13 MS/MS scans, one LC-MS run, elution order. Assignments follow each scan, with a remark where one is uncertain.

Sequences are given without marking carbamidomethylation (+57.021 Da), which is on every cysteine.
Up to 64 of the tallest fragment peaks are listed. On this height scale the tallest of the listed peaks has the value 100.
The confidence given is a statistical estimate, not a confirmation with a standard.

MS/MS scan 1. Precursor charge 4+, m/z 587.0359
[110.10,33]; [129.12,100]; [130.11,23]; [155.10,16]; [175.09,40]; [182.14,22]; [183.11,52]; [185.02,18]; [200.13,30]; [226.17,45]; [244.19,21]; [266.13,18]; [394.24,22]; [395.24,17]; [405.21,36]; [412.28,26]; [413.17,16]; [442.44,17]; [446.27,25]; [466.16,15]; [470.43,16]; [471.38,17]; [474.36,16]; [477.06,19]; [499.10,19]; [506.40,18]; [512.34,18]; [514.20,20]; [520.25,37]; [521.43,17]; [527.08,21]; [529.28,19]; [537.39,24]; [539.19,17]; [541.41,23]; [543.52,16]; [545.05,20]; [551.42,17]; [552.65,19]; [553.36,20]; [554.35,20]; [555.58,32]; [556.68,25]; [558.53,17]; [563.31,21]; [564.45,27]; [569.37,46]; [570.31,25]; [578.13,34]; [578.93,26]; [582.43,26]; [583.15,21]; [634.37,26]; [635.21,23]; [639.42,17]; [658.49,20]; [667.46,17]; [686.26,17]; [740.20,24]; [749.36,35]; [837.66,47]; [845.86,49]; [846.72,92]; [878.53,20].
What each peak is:
ion	m/z
y14²⁺	845.86
y1	175.09
y4	520.25
y3	405.21
y6	749.36
a2	200.13
y5	634.37
y4 iso1	521.43
Assignment: QVTTPKPDKEKNTEDNDTER - high, 99%
Modifications: none
Theoretical neutral mass: 2344.1143 Da
Source protein: Biorientation of chromosomes in cell division protein 1-like 1 (Bod1l, E9Q6J5)
Residues: 929-948
Observed mass: 2344.114 Da
Stretches of unproven order: Q1-K6, P7-E14, T18-E19

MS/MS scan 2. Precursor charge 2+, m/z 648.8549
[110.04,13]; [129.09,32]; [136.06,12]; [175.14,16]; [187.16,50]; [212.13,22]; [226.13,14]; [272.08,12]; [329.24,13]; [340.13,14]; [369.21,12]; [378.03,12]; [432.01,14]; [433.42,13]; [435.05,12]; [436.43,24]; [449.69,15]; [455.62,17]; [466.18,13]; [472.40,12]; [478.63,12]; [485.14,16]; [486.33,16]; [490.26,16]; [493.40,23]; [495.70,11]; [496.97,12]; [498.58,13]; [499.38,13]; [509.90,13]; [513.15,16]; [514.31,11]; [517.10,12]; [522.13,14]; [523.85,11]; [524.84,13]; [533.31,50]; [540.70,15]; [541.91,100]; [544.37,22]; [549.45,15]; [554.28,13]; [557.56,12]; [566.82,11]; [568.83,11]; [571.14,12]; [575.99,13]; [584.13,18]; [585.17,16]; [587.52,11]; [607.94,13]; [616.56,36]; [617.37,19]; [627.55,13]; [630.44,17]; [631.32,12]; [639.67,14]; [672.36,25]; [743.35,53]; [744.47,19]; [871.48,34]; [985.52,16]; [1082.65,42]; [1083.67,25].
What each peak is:
ion	m/z
y10²⁺	541.91
y7	743.35
a2	187.16
y10	1082.65
y8	871.48
y6	672.36
y10 iso1	1083.67
y8²⁺	436.43
y9²⁺	493.40
y5	544.37
y7 iso1	744.47
y9	985.52
y1	175.14
y3	329.24
b5	554.28
y2	272.08
Assignment: TLPNKAQSQGPR - high, 99%
Modifications: none
Theoretical neutral mass: 1295.6946 Da
Source protein: Synaptopodin 2-like protein (Synpo2l, Q8BWB1)
Residues: 826-837
Observed mass: 1295.695 Da
Stretches of unproven order: T1-L2, S8-Q9

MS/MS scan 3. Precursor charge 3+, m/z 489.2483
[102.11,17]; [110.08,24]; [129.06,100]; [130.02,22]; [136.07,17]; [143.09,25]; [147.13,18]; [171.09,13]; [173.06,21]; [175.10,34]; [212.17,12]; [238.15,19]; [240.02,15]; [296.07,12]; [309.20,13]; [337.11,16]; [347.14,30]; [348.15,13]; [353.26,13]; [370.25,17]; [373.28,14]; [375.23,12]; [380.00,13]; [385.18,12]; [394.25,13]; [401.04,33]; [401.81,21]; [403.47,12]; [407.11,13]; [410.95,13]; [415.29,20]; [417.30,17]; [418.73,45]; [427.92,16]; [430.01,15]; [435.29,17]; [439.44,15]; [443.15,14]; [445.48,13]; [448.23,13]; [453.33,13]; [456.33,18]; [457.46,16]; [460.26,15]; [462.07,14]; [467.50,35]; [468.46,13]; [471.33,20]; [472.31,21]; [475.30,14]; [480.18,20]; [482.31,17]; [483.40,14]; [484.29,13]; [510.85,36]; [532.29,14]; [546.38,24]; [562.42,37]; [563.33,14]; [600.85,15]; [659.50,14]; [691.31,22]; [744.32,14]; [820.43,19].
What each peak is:
ion	m/z
y5	562.42
y9²⁺	510.85
y8²⁺	467.50
y1	175.10
y3	347.14
y10²⁺	546.38
y6	691.31
y7	820.43
y4	475.30
y5 iso1	563.33
y7²⁺	410.95
b3	375.23
Assignment: M[+15.9949]KVASLEESKGDR - high, 99%
Modifications: oxidation on M1
Theoretical neutral mass: 1464.7242 Da
Source protein: Cytoskeleton-associated protein 4 (Ckap4, Q8BMK4)
Residues: 250-262
Observed mass: 1464.723 Da
Stretches of unproven order: M1-V3, G11-D12

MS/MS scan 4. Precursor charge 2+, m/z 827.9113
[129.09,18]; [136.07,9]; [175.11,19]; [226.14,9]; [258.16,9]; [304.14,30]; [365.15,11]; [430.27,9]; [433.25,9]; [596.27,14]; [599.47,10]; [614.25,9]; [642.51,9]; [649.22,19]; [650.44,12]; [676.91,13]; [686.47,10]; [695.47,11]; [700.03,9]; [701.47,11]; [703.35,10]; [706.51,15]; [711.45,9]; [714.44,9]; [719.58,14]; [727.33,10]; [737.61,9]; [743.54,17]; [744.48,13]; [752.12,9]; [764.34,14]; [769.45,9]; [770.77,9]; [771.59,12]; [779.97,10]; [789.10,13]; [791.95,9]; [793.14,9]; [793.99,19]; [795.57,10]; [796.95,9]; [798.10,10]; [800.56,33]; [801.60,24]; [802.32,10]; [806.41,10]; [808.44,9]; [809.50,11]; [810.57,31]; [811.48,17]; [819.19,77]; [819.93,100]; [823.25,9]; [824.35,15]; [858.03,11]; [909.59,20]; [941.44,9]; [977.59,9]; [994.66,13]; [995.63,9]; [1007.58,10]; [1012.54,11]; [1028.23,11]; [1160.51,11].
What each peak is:
ion	m/z
prec-H2O²⁺	819.19
y2	304.14
y1	175.11
y5	649.22
y6	764.34
b3	365.15
y10-NH3	1160.51
y12²⁺	714.44
y3	433.25
Assignment: QVHISGIRDSEEER - high, 99%
Modifications: none
Theoretical neutral mass: 1653.8071 Da
Source protein: Myomesin-1 (Myom1, Q62234)
Residues: 156-169
Observed mass: 1653.808 Da
Stretches of unproven order: Q1-V2, I4-R8, S10-E11

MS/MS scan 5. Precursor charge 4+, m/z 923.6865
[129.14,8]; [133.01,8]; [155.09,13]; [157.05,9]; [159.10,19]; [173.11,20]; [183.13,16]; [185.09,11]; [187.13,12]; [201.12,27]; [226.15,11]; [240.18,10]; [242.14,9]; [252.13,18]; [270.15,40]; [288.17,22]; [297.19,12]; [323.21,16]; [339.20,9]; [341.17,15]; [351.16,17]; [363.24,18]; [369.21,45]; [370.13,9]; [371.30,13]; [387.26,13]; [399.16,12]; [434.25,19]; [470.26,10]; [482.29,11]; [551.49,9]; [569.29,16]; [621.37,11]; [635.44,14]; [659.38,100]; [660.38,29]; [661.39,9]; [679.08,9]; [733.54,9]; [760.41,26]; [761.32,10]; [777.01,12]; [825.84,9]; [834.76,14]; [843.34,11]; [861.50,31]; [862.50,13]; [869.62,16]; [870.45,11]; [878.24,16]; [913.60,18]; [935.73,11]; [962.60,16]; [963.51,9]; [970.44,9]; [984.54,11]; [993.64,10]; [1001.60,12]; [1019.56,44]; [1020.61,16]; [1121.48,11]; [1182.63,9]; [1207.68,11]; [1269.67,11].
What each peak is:
ion	m/z
y6	659.38
b4-H2O	369.21
y10	1019.56
b3-H2O	270.15
y8	861.50
y6 iso1	660.38
b2	201.12
y7	760.41
b3	288.17
a2	173.11
y4	434.25
y3	363.24
y10 iso1	1020.61
b2-H2O	183.13
y9 or y19²⁺	962.60
b4	387.26
y8 iso1	862.50
y12	1207.68
b5-H2O	482.29
y7 iso1	761.32
b4-H2O iso1	370.13
y1-H2O	129.14
Assignment: EASVLSPTATSSGKDSHISPVSDACSTGTTTPQASEK - fairly high, 90%
Modifications: only the fixed ones
Theoretical neutral mass: 3690.7167 Da
Source protein: Nascent polypeptide-associated complex subunit alpha, muscle-specific form (Naca, P70670)
Residues: 1739-1775
Observed mass: 3690.717 Da
Stretches of unproven order: E1-A2, L5-C25, S26-T27, G28-T29, P32-Q33, S35-K37

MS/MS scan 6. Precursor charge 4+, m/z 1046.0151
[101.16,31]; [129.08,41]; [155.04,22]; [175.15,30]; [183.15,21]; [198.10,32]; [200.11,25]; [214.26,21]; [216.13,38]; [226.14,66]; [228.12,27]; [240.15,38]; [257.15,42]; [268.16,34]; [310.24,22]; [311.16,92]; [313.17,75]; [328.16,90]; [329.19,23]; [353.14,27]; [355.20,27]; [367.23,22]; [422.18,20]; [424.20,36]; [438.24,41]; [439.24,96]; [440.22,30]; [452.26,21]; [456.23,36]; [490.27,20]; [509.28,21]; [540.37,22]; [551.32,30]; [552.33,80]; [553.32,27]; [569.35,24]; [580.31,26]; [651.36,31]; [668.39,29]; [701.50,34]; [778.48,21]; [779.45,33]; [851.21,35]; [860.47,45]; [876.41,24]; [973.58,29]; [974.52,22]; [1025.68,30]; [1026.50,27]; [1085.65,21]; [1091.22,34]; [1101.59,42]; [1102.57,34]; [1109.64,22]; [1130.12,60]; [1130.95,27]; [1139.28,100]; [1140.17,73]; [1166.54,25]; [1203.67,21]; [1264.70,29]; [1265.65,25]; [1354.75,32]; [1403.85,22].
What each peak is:
ion	m/z
y18²⁺	1139.28
b3	328.16
y6	860.47
y8	1101.59
b4-H2O	438.24
b4	456.23
y13²⁺	851.21
y10²⁺	701.50
y8 iso1	1102.57
a1	101.16
b5-H2O or y8²⁺	551.32
y1	175.15
b6	668.39
y9	1264.70
y7	973.58
b2	200.11
y9 iso1	1265.65
b5	569.35
b8-NH3	876.41
y23²⁺	1403.85
y7 iso1	974.52
b2-NH3	183.15
b7-H2O	778.48
y3	490.27
Assignment: QAQQIVQPQSPVAVSQSKPGCFDNGKHYQINQQWER - fairly high, 90%
Modifications: only the fixed ones
Theoretical neutral mass: 4180.0297 Da
Source protein: Fibronectin (Fn1, P11276)
Residues: 33-68
Observed mass: 4180.031 Da
Stretches of unproven order: Q1-A2, Q7-A13, V14-K18, P19-D23, N24-K26, N31-Q33, W34-E35

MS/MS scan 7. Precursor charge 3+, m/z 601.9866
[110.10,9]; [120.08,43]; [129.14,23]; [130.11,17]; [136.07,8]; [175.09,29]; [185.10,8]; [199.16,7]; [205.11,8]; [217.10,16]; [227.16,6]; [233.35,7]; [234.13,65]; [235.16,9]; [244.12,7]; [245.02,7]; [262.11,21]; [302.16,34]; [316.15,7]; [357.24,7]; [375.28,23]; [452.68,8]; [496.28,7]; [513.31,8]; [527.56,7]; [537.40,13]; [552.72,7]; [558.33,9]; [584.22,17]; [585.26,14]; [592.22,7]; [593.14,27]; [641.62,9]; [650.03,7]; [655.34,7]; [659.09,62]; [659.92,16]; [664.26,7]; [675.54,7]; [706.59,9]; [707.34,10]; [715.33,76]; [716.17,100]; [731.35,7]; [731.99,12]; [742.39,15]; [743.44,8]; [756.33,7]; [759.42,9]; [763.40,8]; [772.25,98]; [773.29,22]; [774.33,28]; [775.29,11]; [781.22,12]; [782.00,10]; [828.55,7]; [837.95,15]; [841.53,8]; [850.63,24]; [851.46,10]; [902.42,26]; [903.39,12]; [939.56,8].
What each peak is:
ion	m/z
b14²⁺	772.25
b13²⁺	715.33
b8³⁺	302.16
y1	175.09
y14²⁺	774.33
y3	375.28
y2	262.11
b5-NH3	584.22
y15²⁺	837.95
y7-NH3	756.33
y2-NH3	245.02
y3-H2O	357.24
Assignment: EKEVDSKSQVIEGISR - medium, 70%
Observed mass: 1802.938 Da

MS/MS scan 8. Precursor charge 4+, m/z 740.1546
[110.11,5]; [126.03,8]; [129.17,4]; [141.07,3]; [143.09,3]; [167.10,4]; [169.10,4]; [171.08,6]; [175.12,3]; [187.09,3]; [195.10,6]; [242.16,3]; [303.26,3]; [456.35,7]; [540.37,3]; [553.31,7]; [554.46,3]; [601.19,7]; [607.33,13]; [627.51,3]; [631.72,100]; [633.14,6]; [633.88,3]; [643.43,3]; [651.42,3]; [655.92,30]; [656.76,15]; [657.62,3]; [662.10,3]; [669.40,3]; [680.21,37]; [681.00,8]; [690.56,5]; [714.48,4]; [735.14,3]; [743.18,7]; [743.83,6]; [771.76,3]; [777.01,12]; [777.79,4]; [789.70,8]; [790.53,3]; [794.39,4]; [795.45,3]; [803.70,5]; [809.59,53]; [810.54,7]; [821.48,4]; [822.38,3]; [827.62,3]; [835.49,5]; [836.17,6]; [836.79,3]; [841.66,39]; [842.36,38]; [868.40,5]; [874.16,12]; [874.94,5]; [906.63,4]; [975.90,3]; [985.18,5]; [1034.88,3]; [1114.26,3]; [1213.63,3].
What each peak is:
ion	m/z
y23³⁺	809.59
y24³⁺	841.66
y22³⁺	777.01
y25³⁺	874.16
y4	456.35
b2	171.08
y7-H2O	794.39
b3	242.16
y1	175.12
a2	143.09
y21²⁺	1114.26
Assignment: GLAPPPPTSATPSLLSNRPPPPAREPPSR - high, 99%
Modifications: none
Theoretical neutral mass: 2956.5883 Da
Source protein: WAS/WASL-interacting protein family member 2 (Wipf2, Q6PEV3)
Residues: 293-321
Observed mass: 2956.589 Da
Stretches of unproven order: G1-L2, S9-E25, P26-S28

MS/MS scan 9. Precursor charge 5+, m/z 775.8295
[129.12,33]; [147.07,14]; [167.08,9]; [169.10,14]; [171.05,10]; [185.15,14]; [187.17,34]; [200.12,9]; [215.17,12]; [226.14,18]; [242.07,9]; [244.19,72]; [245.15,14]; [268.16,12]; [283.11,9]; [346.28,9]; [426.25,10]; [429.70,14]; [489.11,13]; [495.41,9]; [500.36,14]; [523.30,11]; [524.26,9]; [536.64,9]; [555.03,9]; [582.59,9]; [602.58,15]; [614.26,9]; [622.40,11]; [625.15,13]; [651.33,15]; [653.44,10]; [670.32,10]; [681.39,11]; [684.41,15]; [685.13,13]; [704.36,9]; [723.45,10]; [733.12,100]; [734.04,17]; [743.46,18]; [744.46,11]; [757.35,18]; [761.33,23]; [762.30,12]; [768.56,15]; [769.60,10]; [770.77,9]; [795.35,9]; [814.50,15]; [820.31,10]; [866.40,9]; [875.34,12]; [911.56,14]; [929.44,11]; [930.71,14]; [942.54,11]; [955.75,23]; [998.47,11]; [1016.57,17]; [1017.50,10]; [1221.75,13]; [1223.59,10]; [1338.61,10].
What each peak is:
ion	m/z
y14²⁺	733.12
y2	244.19
y1-H2O	129.12
b7	761.33
y7	743.46
y2-H2O	226.14
b10	1016.57
y15²⁺	768.56
y13²⁺	684.41
y8	814.50
y1	147.07
b9-H2O or b18-H2O²⁺	911.56
b8²⁺	429.70
b7 iso1	762.30
b9	929.44
y9	942.54
b10-H2O	998.47
b10 iso1	1017.50
b3-H2O	242.07
b6	614.26
Assignment: TSAPKEFPASPSIKPVTTSLAQTAPPSLQKAPSTTIPK - fairly high, 90%
Modifications: none
Theoretical neutral mass: 3874.1092 Da
Source protein: Nascent polypeptide-associated complex subunit alpha, muscle-specific form (Naca, P70670)
Residues: 1595-1632
Observed mass: 3874.111 Da
Stretches of unproven order: T1-E6, P11-T23, P26-Q29, P32-I36

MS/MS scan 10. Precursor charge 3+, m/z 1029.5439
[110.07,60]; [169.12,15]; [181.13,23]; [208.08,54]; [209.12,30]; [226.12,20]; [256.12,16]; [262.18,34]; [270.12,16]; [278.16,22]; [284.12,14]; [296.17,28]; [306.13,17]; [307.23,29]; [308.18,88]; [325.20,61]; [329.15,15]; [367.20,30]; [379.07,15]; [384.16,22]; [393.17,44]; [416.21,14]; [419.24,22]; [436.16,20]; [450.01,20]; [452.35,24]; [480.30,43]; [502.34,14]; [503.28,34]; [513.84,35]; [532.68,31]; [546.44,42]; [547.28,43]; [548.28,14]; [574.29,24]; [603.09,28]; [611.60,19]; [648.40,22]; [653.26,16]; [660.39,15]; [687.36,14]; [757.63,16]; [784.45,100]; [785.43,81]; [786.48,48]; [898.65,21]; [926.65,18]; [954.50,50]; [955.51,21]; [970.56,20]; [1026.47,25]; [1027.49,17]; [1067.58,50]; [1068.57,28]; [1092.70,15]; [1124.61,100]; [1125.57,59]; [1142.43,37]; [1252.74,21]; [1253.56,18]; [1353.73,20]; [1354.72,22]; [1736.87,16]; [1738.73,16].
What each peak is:
ion	m/z
y8	784.45
y11	1124.61
b3-NH3	308.18
b3	325.20
immonium H	110.07
y11 iso1	1125.57
b2-H2O	208.08
y28³⁺ or b10-H2O	954.50
y10	1067.58
y22²⁺	1142.43
y5	503.28
b3-H2O	307.23
y10 iso1	1068.57
y6	574.29
y12	1252.74
y9	970.56
y13	1353.73
b2	226.12
y12 iso1	1253.56
y17	1736.87
b11-NH3	1092.70
y3	329.15
y7	687.36
b5-NH3	502.34
y4	416.21
Assignment: QPVPPTALPAHLQPSAQTQGPWPLASSGPR - high, 99%
Modifications: none
Theoretical neutral mass: 3085.6098 Da
Source protein: MAPK regulated corepressor interacting protein 2 (Mcrip2, Q9CQB2)
Residues: 36-65
Observed mass: 3085.610 Da
Stretches of unproven order: Q1-P2, P4-L8, P9-Q13, P14-Q17, G28-R30

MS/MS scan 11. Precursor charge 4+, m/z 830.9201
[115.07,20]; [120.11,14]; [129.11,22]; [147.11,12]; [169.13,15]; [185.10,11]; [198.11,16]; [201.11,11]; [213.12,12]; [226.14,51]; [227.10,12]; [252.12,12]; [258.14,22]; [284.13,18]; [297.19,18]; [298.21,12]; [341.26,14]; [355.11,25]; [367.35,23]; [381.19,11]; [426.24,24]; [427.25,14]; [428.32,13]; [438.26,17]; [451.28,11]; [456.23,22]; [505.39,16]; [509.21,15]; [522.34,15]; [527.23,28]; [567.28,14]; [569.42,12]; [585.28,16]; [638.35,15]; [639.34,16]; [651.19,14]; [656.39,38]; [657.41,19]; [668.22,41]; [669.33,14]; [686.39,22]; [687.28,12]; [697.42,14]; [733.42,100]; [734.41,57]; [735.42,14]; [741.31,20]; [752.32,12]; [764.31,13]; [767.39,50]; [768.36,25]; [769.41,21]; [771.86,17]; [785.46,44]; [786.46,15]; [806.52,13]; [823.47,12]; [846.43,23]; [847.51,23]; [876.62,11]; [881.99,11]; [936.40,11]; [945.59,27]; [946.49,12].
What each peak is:
ion	m/z
y7	733.42
y7 iso1	734.41
b8-H2O	767.39
b8	785.46
b7-H2O	668.22
b13²⁺	656.39
y9	945.59
b8-H2O iso1	768.36
b4	355.11
y7²⁺	367.35
y8	846.43
b7	686.39
b5	456.23
y1-H2O	129.11
b3	284.13
b5-H2O	438.26
b6	585.28
y5	505.39
b8 iso1	786.46
b7-H2O iso1	669.33
b6-H2O	567.28
y1	147.11
y9 iso1	946.49
b7 iso1	687.28
Assignment: PGEATETVPATEQELPQPQAETAVLPMSSALK - fairly high, 90%
Modifications: none
Theoretical neutral mass: 3319.6494 Da
Source protein: Nascent polypeptide-associated complex subunit alpha, muscle-specific form (Naca, P70670)
Residues: 2-33
Observed mass: 3319.651 Da
Stretches of unproven order: P1-E3, P9-Q13, E14-A23, P26-M27, S28-L31

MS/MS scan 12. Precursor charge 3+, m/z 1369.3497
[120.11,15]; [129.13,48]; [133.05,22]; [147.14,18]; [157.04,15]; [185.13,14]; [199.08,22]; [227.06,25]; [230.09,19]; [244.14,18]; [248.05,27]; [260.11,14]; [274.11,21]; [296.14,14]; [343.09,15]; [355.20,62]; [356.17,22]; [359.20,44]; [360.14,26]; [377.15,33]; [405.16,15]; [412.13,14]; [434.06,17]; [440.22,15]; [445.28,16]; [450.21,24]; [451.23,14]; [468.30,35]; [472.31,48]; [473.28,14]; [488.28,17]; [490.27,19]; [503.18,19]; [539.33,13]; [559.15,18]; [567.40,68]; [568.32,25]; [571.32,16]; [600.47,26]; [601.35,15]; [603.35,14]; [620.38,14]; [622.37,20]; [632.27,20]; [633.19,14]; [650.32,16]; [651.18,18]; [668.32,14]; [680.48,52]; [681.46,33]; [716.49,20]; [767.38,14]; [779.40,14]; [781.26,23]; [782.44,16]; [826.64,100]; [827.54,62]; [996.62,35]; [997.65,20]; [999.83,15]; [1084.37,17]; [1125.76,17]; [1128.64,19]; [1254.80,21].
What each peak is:
ion	m/z
y7	826.64
y7 iso1	827.54
y1-H2O	129.13
y4	472.31
y3	359.20
y9	996.62
b3	377.15
b2	248.05
y5	600.47
b7	781.26
a1	133.05
y11	1254.80
y9 iso1	997.65
b5-H2O	503.18
b2-H2O	230.09
y1	147.14
b4	434.06
y10	1125.76
immonium F	120.11
y2	260.11
b6	668.32
y4 iso1	473.28
Assignment: CSEGSFLLTTFPRPVTVEPM[+15.9949]DQLDDEEGLPEKLVIK - fairly high, 90%
Modifications: oxidation on M20
Theoretical neutral mass: 4105.0276 Da
Source protein: Non-POU domain-containing octamer-binding protein (Nono, Q99K48)
Residues: 210-245
Observed mass: 4105.027 Da
Stretches of unproven order: C1-S2, S5-F6, L8-D25, G28-L29, P30-E31

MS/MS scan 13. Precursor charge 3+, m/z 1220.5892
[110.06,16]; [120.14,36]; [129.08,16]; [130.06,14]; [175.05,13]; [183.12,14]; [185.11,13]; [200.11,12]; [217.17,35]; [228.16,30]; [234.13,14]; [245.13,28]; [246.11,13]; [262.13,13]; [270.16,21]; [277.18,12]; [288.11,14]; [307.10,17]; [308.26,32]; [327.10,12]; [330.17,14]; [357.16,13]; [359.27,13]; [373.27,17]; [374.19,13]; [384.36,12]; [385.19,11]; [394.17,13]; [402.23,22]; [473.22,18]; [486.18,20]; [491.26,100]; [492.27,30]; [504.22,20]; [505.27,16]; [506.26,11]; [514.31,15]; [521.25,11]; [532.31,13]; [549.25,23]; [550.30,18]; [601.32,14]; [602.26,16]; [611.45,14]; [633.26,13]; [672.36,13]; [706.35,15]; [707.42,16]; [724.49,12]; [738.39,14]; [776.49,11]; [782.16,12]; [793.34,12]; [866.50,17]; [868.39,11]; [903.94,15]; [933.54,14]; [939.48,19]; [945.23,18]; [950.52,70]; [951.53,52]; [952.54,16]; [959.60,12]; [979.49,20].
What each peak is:
ion	m/z
y4	491.26
y8	950.52
y8 iso1	951.53
immonium F	120.14
y4 iso1	492.27
b5	549.25
b4	402.23
b3-H2O	270.16
y4-H2O	473.22
y18²⁺	945.23
y2	307.10
y5-NH3	602.26
y1-H2O	129.08
immonium H	110.06
y6	706.35
b3	288.11
y5-H2O	601.32
b5-NH3 or y9²⁺	532.31
y3	394.17
b2	175.05
b7	793.34
a5	521.25
Assignment: SSLNFPFPPLPTMTQLPGHSSDTSGLPFSQPSCK - fairly high, 90%
Modifications: only the fixed ones
Theoretical neutral mass: 3658.7436 Da
Source protein: Cyclin-T1 (Ccnt1, Q9QWV9)
Residues: 596-629
Observed mass: 3658.746 Da
Stretches of unproven order: P6-F7, P8-L16, P17-L26, P27-F28, S29-Q30, C33-K34

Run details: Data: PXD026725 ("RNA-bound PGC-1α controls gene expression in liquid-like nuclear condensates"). The analysed material came from Mus musculus. Proteins were digested with trypsin. Low-resolution MS/MS; allow 0.5 m/z on fragment masses.